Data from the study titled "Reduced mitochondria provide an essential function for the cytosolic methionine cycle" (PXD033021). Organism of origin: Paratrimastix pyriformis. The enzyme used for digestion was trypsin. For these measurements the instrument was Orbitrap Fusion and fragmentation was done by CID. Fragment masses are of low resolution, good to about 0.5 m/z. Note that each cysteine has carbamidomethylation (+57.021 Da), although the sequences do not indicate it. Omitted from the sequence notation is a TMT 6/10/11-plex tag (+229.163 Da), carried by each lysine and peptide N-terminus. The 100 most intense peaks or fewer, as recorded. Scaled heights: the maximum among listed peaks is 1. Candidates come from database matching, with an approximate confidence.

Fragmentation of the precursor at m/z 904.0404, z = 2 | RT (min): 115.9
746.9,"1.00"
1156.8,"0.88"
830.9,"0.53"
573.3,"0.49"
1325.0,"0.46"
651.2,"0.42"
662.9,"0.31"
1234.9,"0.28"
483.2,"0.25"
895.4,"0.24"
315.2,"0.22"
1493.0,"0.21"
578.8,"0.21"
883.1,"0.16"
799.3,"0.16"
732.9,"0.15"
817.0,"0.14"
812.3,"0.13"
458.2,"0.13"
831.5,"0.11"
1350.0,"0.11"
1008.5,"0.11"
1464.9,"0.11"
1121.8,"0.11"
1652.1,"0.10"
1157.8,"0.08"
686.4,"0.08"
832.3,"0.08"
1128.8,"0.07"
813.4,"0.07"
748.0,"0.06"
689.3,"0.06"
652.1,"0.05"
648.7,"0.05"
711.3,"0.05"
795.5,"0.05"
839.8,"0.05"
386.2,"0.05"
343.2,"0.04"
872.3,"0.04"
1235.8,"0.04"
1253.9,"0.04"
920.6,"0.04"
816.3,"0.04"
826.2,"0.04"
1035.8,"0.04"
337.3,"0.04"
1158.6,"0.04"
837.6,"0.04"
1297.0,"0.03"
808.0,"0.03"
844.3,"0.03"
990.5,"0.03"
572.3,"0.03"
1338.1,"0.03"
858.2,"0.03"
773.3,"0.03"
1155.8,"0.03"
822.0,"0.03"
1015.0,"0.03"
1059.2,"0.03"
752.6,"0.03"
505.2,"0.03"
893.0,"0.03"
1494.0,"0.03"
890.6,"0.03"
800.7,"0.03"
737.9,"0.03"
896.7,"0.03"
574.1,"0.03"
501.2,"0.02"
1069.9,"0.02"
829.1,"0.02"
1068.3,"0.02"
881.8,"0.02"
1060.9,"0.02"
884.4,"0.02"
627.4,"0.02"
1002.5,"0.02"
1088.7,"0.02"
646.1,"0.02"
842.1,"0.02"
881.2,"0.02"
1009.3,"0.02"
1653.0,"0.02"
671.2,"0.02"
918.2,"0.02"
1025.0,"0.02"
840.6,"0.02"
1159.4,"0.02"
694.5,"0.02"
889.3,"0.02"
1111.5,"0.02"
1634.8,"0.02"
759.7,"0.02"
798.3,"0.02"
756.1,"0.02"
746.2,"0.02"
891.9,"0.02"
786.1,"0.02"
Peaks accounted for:
386.2 → y4
483.2 → y5
651.2 → y7
1008.5 → y8
1121.8 → y9
1234.9 → y10
1350.0 → y11
1464.9 → y12
732.9 → y12^2
343.2 → b1
458.2 → b2
573.3 → b3
686.4 → b4
799.3 → b5
1156.8 → b6
578.8 → b6^2
1253.9 → b7
1325.0 → b8
662.9 → b8^2
1493.0 → b10
746.9 → b10^2
830.9 → b12^2
1128.8 → a6
315.2 → y3 or a1
895.4 → parent-H2O^2
574.1 → b3 iso1
652.1 → y7 iso1
1157.8 → b6 iso1
1494.0 → b10 iso1
Likeliest peptide: IDDILKPAPAPAQ
ID confidence: very strong, 99%
PTMs: only the fixed ones
Calculated monoisotopic mass: 1806.0657 Da
Share of listed intensity explained: 72%
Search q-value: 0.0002
Source protein: T-complex protein 1 subunit epsilon (PAPYR_797, A0ABQ8UUH6)
Organism: Paratrimastix pyriformis
Observed mass: 1806.066 Da
Order taken from the database: P11-A12